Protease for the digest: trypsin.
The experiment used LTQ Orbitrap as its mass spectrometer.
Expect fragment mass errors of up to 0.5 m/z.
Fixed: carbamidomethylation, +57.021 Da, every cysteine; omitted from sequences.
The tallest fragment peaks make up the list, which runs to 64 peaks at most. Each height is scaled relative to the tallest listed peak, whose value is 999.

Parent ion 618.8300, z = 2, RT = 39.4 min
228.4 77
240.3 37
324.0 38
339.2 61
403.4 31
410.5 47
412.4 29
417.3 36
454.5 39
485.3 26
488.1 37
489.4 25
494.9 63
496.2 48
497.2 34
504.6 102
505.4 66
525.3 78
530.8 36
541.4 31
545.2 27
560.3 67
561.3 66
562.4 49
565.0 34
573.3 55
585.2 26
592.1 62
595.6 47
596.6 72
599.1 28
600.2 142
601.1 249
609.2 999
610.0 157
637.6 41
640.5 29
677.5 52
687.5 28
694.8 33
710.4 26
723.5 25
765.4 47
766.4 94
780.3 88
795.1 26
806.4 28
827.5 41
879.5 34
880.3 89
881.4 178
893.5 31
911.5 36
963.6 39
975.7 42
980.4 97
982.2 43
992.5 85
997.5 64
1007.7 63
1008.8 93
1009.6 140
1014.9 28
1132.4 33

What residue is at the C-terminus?
K (lysine).

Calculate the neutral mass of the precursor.
It comes to 1235.645 Da, via (m/z − 1.00728) × 2.

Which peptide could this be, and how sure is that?
LNQDQLDAVSK[+6.0201]
Confidence: 0.99

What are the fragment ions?
  525.3 y5
  766.4 y7
  827.5 b7
  880.3 b8-H2O
  881.4 y8
  980.4 b9-NH3
  992.5 y9-NH3
  997.5 b9
  1009.6 y9